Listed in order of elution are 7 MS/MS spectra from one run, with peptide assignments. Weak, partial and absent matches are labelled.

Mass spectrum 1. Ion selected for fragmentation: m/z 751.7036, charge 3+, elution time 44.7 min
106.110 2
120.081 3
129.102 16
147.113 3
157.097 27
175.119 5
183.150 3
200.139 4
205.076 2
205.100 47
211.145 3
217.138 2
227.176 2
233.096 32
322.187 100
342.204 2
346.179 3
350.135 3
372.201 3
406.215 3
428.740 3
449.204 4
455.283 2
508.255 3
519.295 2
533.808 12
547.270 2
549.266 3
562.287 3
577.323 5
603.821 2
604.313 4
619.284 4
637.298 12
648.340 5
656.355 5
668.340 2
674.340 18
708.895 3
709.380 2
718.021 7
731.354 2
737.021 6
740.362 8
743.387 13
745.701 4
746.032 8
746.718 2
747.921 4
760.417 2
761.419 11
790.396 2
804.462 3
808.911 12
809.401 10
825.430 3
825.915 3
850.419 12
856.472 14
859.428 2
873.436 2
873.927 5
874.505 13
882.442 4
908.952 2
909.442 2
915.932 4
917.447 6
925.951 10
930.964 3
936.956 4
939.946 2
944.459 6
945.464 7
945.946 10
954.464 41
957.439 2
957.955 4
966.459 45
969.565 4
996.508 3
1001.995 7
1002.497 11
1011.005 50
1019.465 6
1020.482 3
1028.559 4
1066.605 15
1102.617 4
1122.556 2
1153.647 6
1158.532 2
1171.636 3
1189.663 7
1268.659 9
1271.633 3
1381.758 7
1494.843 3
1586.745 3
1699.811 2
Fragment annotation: y1 (175.119) | y2 (322.187) | y4 (508.255) | y5 (637.298) | y13²⁺ (740.362) | y16²⁺ (882.442) | y17²⁺ (925.951) | y18²⁺ (954.464) | y19²⁺ (1011.005) | y19³⁺ (674.340) | y20³⁺ (718.021) | b2 (233.096) | b3 (346.179) | y5-H2O (619.284) | y13-H2O²⁺ (731.354) | y16-H2O²⁺ (873.436) | y16-NH3²⁺ (873.927) | y17-NH3²⁺ (917.447) | y18-H2O²⁺ (945.464) | y18-NH3²⁺ (945.946) | y19-H2O²⁺ (1001.995) | y19-NH3²⁺ (1002.497) | a2 (205.100) | p-H2O³⁺ (745.701) | p-NH3³⁺ (746.032) | int. PI-CO (183.150) | int. PI (211.145) | immonium F (120.081)
Proposed peptide: TMLGSNAVPIVLPIGDEADFR, carrying a calcium ion in place of two protons (+37.947 Da) at an undetermined site
Confidence in the match: probable, 90%

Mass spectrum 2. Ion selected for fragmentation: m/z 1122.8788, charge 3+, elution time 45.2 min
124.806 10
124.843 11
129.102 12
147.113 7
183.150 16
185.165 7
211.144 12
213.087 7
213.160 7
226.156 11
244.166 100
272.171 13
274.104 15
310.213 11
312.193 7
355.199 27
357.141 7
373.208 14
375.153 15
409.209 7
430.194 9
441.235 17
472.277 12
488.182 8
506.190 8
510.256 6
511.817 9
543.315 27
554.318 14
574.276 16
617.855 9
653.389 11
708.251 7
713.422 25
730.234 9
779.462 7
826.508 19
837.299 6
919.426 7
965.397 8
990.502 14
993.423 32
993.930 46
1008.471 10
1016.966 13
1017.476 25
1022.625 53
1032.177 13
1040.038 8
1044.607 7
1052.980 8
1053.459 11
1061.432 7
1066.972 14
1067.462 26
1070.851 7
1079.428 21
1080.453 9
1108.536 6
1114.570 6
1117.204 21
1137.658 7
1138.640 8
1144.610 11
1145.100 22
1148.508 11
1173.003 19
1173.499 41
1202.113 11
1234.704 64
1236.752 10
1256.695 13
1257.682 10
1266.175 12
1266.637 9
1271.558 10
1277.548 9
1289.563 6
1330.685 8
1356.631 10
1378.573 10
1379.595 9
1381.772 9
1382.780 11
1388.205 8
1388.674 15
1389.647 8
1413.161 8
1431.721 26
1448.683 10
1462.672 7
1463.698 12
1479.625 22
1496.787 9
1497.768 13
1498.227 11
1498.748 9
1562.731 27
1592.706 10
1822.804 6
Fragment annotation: y1 (147.113) | y2 (244.166) | y3 (373.208) | y4 (472.277) | y5 (543.315) | y7 (713.422) | y8 (826.508) | y10 (1022.625) | y10²⁺ (511.817) | y11 (1137.658) | y12 (1234.704) | y12²⁺ (617.855) | y13 (1381.772) | y14 (1496.787) | y21²⁺ (1144.610) | b3 (274.104) | b4 (375.153) | b5 (506.190) | b7 (708.251) | b8 (837.299) | b9 (965.397) | b10 (1079.428) | b12 (1289.563) | b18²⁺ (993.423) | b19²⁺ (1066.972) | b21²⁺ (1173.003) | y1-H2O (129.102) | y2-H2O (226.156) | y3-H2O (355.199) | b4-H2O (357.141) | b5-H2O (488.182) | b10-H2O (1061.432) | b12-H2O (1271.558) | p-NH3³⁺ (1117.204) | int. PI-CO (183.150) | int. IV-CO (185.165) | int. PI (211.144) | int. PD (213.087) | int. IV (213.160) | int. PIV (310.213) | int. PDPV (409.209) | b18²⁺ M+1 (993.930) | b21²⁺ M+1 (1173.499) | y13 M+1 (1382.780)
Proposed peptide: TGDTMSDEKNPIVLESMDFPDPVIGIAVEPK plus a sodium ion in place of a proton (+21.982 Da), site not determined
Confidence in the match: probable, 90%

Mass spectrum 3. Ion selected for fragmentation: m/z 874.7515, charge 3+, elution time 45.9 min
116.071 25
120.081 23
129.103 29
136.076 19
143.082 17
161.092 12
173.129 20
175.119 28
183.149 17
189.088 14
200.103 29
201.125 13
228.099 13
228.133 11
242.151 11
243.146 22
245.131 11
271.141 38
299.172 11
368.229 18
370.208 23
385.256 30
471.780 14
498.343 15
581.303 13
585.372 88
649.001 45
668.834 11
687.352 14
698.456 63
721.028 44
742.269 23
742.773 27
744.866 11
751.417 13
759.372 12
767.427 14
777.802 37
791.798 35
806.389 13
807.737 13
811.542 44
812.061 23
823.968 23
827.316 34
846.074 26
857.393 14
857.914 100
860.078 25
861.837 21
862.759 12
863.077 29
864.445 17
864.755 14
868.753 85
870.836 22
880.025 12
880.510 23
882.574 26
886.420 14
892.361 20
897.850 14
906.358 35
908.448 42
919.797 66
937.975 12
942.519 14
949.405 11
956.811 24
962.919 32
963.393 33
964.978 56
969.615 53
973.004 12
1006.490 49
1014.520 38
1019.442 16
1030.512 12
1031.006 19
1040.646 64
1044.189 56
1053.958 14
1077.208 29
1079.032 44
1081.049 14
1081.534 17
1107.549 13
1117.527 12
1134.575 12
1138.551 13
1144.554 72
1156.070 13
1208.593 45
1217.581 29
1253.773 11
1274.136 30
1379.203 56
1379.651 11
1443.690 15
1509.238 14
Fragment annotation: y1 (175.119) | y3 (385.256) | y4 (498.343) | y5 (585.372) | y6 (698.456) | y7 (811.542) | y8 (882.574) | y9 (969.615) | y10 (1040.646) | y13 (1253.773) | y20²⁺ (1030.512) | y21²⁺ (1081.049) | y22²⁺ (1138.551) | y24²⁺ (1217.581) | y24³⁺ (812.061) | b2 (189.088) | y3-NH3 (368.229) | y24-H2O²⁺ (1208.593) | b3-H2O (228.099) | a2 (161.092) | p-H2O³⁺ (868.753) | int. GVA (228.133) | immonium F (120.081) | immonium Y (136.076) | y20²⁺ M+1 (1031.006)
Proposed peptide: STGTDTDAFAYSNGGVASALISLPLR, carrying a calcium ion in place of two protons (+37.947 Da) at an undetermined site
Confidence in the match: probable, 90%

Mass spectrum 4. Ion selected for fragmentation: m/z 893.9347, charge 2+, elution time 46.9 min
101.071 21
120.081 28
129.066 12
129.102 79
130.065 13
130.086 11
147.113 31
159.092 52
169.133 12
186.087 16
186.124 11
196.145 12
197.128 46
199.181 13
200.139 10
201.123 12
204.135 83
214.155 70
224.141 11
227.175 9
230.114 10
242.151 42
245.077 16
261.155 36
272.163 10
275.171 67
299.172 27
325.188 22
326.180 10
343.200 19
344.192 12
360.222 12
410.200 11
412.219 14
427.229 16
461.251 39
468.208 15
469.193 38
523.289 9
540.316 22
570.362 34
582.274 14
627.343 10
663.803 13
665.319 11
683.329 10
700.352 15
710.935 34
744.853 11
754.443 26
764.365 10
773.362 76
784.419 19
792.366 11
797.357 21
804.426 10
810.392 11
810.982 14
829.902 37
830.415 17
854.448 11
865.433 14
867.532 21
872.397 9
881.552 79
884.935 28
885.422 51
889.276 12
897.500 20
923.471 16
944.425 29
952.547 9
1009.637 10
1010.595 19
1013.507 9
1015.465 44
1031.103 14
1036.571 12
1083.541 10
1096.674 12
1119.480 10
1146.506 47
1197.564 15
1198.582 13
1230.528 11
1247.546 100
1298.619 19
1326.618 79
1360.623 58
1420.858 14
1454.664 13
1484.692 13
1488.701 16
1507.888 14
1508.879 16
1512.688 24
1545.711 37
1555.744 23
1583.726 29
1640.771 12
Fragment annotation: none
Proposed peptide: no confident match

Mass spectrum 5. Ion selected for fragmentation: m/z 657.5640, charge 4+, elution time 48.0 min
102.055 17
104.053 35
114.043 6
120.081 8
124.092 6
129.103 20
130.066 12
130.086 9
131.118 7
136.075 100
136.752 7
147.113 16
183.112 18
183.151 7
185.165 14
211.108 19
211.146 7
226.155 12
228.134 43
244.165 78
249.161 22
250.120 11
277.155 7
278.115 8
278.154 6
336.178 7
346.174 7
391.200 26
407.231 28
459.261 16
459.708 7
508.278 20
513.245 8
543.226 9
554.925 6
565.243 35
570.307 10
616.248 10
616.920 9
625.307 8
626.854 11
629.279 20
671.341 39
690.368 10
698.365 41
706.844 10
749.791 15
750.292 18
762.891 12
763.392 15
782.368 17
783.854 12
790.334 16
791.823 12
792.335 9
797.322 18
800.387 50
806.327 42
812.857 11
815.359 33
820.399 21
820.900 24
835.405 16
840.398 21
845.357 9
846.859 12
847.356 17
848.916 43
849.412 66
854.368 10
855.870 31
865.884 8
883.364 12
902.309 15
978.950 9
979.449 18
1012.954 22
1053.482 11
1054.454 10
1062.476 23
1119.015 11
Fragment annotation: y1 (147.113) | y2 (244.165) | y3 (407.231) | y4 (508.278) | y5 (671.341) | y5²⁺ (336.178) | y6 (800.387) | y12²⁺ (749.791) | y13²⁺ (806.327) | y14²⁺ (855.870) | y17²⁺ (1012.954) | y18²⁺ (1062.476) | y19²⁺ (1119.015) | b2 (228.134) | b3 (391.200) | y1-H2O (129.103) | y1-NH3 (130.086) | y2-H2O (226.155) | y6-H2O (782.368) | y9-H2O²⁺ (543.226) | y13-H2O²⁺ (797.322) | y14-H2O²⁺ (846.859) | y14-NH3²⁺ (847.356) | y18-H2O²⁺ (1053.482) | b2-NH3 (211.108) | int. YI-CO (249.161) | int. NY-CO (250.120) | int. YI (277.155) | int. NY (278.115) | immonium E (102.055) | immonium M (104.053) | immonium Y (136.075) | y12²⁺ M+1 (750.292)
Proposed peptide: LNYIVSNIVLIDEDGMEYTYPK with a calcium ion in place of two protons (+37.947 Da) (unlocalised)
Confidence in the match: probable, 90%

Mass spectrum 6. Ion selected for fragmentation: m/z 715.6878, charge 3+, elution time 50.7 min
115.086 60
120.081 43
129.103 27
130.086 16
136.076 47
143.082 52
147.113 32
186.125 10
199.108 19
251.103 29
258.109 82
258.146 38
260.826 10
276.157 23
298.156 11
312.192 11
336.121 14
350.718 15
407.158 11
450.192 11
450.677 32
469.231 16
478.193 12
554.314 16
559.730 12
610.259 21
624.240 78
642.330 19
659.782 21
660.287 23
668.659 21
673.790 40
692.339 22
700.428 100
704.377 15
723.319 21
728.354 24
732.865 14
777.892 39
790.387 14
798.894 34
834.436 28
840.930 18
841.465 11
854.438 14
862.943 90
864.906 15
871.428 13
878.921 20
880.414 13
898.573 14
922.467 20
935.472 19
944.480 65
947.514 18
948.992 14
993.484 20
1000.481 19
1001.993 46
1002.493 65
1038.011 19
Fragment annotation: y1 (147.113) | y2 (276.157) | y6 (700.428) | y6²⁺ (350.718) | y8 (898.573) | y13²⁺ (728.354) | y14²⁺ (777.892) | y15²⁺ (834.436) | y16²⁺ (862.943) | y17²⁺ (944.480) | y18²⁺ (1001.993) | b2 (143.082) | b3 (258.109) | b5 (478.193) | y1-H2O (129.103) | y1-NH3 (130.086) | y2-H2O (258.146) | y16-NH3²⁺ (854.438) | y17-H2O²⁺ (935.472) | y18-NH3²⁺ (993.484) | a2 (115.086) | int. PT (199.108) | int. PTL (312.192) | int. DYG (336.121) | int. ADYG (407.158) | immonium F (120.081) | immonium Y (136.076) | y18²⁺ M+1 (1002.493)
Proposed peptide: AADYGIVGDAFEVVPTLIEK with a calcium ion in place of two protons (+37.947 Da); the site is not settled
Confidence in the match: probable, 90%

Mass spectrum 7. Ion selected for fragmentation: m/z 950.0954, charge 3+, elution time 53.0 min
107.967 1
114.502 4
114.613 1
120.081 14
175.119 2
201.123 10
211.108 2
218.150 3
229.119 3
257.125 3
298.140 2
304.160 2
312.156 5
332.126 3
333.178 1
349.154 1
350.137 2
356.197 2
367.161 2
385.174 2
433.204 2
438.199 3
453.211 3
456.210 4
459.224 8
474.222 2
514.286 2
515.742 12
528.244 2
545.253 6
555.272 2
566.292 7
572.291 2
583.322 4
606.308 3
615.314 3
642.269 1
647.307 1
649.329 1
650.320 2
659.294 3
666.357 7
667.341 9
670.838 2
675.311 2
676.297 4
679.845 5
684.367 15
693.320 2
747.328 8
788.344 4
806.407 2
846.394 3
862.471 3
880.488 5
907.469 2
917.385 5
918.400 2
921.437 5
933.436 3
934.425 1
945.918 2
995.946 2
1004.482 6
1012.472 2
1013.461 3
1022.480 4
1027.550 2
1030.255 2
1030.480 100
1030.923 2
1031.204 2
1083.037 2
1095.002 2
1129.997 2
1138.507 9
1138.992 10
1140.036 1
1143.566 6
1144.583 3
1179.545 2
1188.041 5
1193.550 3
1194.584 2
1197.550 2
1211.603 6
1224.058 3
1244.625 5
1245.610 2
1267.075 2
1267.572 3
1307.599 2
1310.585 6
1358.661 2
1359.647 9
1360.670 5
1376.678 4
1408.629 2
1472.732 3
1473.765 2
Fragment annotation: y2 (218.150) | y3 (333.178) | y5 (545.253) | y6 (659.294) | y7 (788.344) | y8 (917.385) | y9 (1030.480) | y9²⁺ (515.742) | y10 (1193.550) | y11 (1307.599) | y12 (1408.629) | y16²⁺ (945.918) | y19²⁺ (1095.002) | y20²⁺ (1138.507) | y21²⁺ (1188.041) | y23²⁺ (1267.075) | y24²⁺ (1310.585) | b2 (229.119) | b5 (474.222) | y6-NH3 (642.269) | y9-H2O (1012.472) | y9-NH3 (1013.461) | y20-NH3²⁺ (1129.997) | y21-NH3²⁺ (1179.545) | b2-H2O (211.108) | b3-H2O (298.140) | b4-H2O (385.174) | b5-H2O (456.210) | b6-H2O (555.272) | a2 (201.123) | y23²⁺ M+1 (1267.572)
Proposed peptide: EVSSAVSQAVSEMLTNYLEENPDDAK with a sodium ion in place of a proton (+21.982 Da); the site is not settled
Confidence in the match: probable, 90%

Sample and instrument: Species in the dataset: Cellulophaga lytica and Pseudosulfitobacter pseudonitzschiae. Experimental condition: material: cells from agar colonies; medium: RMAR agar (1.2% agar). Digestion protease: trypsin. For these measurements the instrument was Orbitrap Exploris 480 and fragmentation was done by HCD.